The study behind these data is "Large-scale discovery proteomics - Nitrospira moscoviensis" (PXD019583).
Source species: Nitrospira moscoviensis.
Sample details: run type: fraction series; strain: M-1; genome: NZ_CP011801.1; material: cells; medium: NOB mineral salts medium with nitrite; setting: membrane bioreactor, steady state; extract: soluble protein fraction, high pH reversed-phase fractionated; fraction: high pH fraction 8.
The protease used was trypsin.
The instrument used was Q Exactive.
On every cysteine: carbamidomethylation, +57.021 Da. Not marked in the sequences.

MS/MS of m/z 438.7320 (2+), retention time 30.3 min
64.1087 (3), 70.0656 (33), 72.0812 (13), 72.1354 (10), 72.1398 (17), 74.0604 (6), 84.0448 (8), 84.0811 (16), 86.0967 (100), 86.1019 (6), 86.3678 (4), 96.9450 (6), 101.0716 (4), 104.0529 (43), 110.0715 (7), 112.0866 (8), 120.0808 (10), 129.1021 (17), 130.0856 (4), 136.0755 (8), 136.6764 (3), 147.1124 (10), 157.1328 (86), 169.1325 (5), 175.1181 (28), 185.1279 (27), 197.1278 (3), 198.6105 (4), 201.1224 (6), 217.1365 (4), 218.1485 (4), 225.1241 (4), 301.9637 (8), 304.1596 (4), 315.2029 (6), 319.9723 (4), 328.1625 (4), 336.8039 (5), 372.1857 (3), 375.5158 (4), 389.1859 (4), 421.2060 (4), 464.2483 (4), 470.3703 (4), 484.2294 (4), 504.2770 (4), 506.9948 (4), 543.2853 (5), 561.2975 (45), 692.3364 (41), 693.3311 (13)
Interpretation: ALMGSIER
Confidence in the match: 99%
PTMs: none | Formula: C36H65N11O12S | Monoisotopic mass: 875.4535 Da | Precursor mass error: -4.6 ppm | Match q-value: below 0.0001 | Protein match: Threonine--tRNA ligase (thrS, A0A0K2G831) | Location: 513-520 | Precursor neutral mass: 875.449 Da
Fragment ions:
* 84.0448 = imm. E-H2O
* 86.0967 = imm. L/I
* 104.0529 = imm. M
* 112.0866 = imm. R-NH3
* 157.1328 = a2
* 175.1181 = y1
* 185.1279 = b2
* 201.1224 = SI internal
* 304.1596 = y2
* 389.1859 = LMGS internal
* 504.2770 = y4
* 543.2853 = y5-H2O
* 561.2975 = y5
* 692.3364 = y6